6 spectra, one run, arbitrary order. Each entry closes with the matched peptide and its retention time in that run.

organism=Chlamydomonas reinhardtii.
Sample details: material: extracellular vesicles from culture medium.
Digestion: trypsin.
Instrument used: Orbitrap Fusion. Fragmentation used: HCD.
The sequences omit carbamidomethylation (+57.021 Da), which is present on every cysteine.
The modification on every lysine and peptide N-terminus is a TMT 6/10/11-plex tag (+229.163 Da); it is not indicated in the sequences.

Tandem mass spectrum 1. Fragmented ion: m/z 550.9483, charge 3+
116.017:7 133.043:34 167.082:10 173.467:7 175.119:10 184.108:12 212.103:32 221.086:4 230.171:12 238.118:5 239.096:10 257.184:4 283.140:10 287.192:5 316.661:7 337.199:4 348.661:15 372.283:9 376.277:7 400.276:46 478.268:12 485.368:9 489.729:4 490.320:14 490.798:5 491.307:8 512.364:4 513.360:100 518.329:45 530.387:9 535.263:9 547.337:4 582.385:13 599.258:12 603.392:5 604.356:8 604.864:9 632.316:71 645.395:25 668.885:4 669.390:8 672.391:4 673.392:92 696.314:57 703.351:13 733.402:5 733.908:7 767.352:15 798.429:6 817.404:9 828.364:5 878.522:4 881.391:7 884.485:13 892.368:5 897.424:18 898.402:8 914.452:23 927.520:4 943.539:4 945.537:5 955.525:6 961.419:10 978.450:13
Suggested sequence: GLLCPNAPNM(+15.99)YR [firm]
Identified fragments: 513.360 b3; 673.392 b4; 632.316 y5-64; 696.314 y5; 400.276 b2; 133.043 Imm-C(cam); 212.103 internal PN; 645.395 a4; 914.452 y8-64; 348.661 y5(2+); 767.352 y6; 884.485 b6; 703.351 y6-64; 978.450 y8; 230.171 intact tag; 184.108 internal PN-28; 599.258 y4; 961.419 y8-17; 175.119 y1; 283.140 internal PNA; 485.368 a3; 535.263 y4-64; 372.283 a2; 316.661 y5-64(2+); 881.391 y7; 955.525 b7; 287.192 b1; 489.729 y8(2+)
tR = 18.5 min

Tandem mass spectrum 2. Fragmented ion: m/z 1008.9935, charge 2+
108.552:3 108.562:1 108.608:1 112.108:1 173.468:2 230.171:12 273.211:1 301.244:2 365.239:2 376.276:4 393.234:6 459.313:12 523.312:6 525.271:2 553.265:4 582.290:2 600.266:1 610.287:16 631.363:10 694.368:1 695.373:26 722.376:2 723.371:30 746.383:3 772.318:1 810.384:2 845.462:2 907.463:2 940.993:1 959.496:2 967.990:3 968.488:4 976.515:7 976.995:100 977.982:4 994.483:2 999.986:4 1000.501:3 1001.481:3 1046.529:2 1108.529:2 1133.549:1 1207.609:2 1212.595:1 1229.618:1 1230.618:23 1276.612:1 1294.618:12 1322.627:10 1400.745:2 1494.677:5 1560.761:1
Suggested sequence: YCGIPSSNVDGDM(+15.99)K [firm]
Identified fragments: 976.995 precursor-64(2+); 723.371 b4; 695.373 a4; 1230.618 y10-64; 610.287 b3; 459.313 y2-64; 1294.618 y10; 230.171 intact tag; 631.363 y4-64; 1322.627 b10; 523.312 y2; 393.234 b1; 1494.677 b12; 553.265 b2; 376.276 y1; 999.986 precursor-18(2+); 1108.529 b8; 365.239 a1; 907.463 b6; 1046.529 y8-64; 810.384 y5; 959.496 y7-64; 1207.609 b9; 994.483 b7; 845.462 y6-64; 525.271 a2; 582.290 a3; 1560.761 y13-64; 1276.612 y10-18; 600.266 internal PSSNVD
tR = 17.1 min

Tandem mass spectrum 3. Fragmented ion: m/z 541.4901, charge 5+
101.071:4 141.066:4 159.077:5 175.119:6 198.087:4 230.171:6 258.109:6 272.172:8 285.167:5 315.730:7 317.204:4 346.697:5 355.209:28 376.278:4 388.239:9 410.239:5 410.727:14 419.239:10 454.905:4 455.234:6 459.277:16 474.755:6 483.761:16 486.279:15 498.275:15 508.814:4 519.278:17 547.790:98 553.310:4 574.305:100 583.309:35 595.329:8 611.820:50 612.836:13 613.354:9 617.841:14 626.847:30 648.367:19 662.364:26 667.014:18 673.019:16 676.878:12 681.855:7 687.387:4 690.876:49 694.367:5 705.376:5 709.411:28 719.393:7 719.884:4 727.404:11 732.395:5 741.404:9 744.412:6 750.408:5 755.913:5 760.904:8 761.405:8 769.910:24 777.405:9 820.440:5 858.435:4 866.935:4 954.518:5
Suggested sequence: SAADLGARPPSAGTGAGAEQPPSRPR [firm]
Identified fragments: 574.305 b4; 547.790 y10(2+); 611.820 y12(2+); 690.876 b13(2+); 583.309 y11(2+); 626.847 b11(2+); 355.209 y6(2+); 709.411 y6; 662.364 b12(2+); 769.910 b15(2+); 519.278 y9(2+); 673.019 y21(3+); 483.761 y8(2+); 459.277 b3; 498.275 y4-17; 486.279 b8(2+); 410.727 y7-17(2+); 617.841 b11-18(2+); 419.239 y7(2+); 388.239 b2; 741.404 b14(2+); 272.172 y2; 761.405 b15-17(2+); 595.329 y5-17; 760.904 b15-18(2+); 681.855 y14-18(2+); 230.171 intact tag; 258.109 internal EQ; 175.119 y1; 474.755 y8-18(2+); 744.412 b6; 732.395 b14-18(2+); 159.077 internal SA; 954.518 b8-17; 285.167 internal GAR; 346.697 y6-17(2+); 820.440 y7-17; 687.387 b5; 317.204 b1; 858.435 y18-17(2+); 101.071 Imm-Q; 866.935 y18(2+); 141.066 internal SA-18
tR = 11.3 min

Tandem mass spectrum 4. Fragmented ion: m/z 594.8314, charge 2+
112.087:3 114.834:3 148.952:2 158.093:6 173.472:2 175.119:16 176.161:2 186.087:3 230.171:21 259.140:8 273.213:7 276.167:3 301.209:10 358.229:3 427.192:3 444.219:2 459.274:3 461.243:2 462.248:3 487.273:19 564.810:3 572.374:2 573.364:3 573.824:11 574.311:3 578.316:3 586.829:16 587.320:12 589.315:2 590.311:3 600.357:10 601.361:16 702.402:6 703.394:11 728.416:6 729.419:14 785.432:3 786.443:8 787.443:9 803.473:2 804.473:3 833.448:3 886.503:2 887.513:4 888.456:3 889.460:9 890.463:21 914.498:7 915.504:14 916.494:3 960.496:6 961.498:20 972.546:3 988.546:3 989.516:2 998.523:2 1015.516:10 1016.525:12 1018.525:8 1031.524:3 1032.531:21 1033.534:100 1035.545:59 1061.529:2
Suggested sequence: AGEIQGQTR [firm]
Identified fragments: 230.171 intact tag; 487.273 b3; 175.119 y1; 600.357 b4; 301.209 b1; 259.140 y2-17; 273.213 a1; 728.416 b5; 158.093 y1-17; 785.432 b6; 459.274 a3; 358.229 b2; 888.456 y8; 112.087 Imm-R-17; 276.167 y2; 461.243 y4; 444.219 y4-17
tR = 6.7 min

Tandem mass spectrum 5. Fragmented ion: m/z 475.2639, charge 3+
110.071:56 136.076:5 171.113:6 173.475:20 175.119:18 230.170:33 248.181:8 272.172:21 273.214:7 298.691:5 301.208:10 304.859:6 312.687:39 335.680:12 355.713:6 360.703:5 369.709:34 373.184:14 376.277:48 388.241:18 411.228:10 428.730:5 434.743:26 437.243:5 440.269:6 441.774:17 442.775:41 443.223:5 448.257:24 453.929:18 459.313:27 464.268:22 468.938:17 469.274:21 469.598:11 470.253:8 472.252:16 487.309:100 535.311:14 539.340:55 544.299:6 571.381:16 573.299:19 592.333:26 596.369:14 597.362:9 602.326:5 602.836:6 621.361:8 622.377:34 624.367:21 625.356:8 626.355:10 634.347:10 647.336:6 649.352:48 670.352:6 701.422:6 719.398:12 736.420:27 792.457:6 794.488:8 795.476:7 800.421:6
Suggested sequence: TGVHNM(+15.99)YK [firm]
Identified fragments: 487.309 b3; 110.071 Imm-H; 539.340 y2; 376.277 y1; 312.687 b4(2+); 369.709 b5(2+); 622.377 y3-64; 230.170 intact tag; 736.420 y4-64; 459.313 a3; 624.367 b4; 453.929 precursor-64(3+); 388.241 b2; 596.369 a4; 800.421 y4; 360.703 b5-18(2+); 136.076 Imm-Y; 443.223 b6(2+)
tR = 8.2 min

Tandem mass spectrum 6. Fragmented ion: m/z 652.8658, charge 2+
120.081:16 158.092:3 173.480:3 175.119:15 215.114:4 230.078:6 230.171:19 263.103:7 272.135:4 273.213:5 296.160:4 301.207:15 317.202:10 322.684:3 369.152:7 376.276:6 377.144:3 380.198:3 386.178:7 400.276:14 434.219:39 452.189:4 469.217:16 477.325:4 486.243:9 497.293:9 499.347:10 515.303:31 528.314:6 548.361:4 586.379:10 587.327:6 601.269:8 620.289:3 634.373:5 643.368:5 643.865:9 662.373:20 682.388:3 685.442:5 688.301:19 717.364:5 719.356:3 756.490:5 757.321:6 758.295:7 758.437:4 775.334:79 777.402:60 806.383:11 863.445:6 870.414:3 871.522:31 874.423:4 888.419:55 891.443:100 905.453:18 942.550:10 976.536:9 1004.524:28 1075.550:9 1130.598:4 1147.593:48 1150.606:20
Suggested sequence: AVVSVADAMGR [firm]
Identified fragments: 888.419 y9-17; 434.219 y4; 871.522 b7; 1004.524 y10; 230.171 intact tag; 905.453 y9; 301.207 b1; 175.119 y1; 400.276 b2; 806.383 y8; 586.379 b4; 942.550 b8; 499.347 b3; 643.865 precursor-18(2+); 685.442 b5; 273.213 a1; 756.490 b6; 215.114 y2-17; 1130.598 b10; 620.289 y6; 158.092 y1-17; 719.356 y7
tR = 20.3 min